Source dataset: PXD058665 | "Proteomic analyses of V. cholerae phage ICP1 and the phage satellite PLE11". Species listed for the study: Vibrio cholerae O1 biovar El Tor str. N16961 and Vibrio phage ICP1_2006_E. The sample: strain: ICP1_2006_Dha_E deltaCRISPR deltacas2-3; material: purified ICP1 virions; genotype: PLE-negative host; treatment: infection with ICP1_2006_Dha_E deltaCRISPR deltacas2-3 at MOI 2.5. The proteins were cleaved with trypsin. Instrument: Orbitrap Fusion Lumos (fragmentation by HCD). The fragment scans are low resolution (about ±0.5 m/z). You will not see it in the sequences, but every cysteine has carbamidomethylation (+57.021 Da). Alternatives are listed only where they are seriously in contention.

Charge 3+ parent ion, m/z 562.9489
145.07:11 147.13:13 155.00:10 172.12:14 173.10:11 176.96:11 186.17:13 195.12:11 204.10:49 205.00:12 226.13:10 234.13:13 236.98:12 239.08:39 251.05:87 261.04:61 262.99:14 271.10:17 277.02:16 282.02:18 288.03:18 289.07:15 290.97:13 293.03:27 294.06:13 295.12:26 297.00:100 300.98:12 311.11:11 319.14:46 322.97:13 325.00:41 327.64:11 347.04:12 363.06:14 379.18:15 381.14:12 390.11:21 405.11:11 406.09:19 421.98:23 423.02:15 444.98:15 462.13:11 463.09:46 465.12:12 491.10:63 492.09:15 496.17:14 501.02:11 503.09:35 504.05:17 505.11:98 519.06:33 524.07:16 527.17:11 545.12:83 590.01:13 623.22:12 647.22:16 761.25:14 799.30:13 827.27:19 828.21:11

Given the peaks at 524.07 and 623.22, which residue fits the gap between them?
The step is 99.15; valine (V) has residue mass 99.07 and matches it.

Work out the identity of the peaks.
147.13 is y1, 204.10 is y2, 319.14 is y3, 381.14 is y8^2+, 390.11 is y4, 491.10 is y5, 492.09 is y5 13C, 524.07 is b6, 623.22 is b7, 647.22 is y7, 761.25 is y8, 827.27 is b9, 828.21 is b9 13C

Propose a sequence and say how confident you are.
1) GANSGHVGFVNGVTADGK - 0.99

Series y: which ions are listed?
y1, y2, y3, y4, y5, y7 and y8.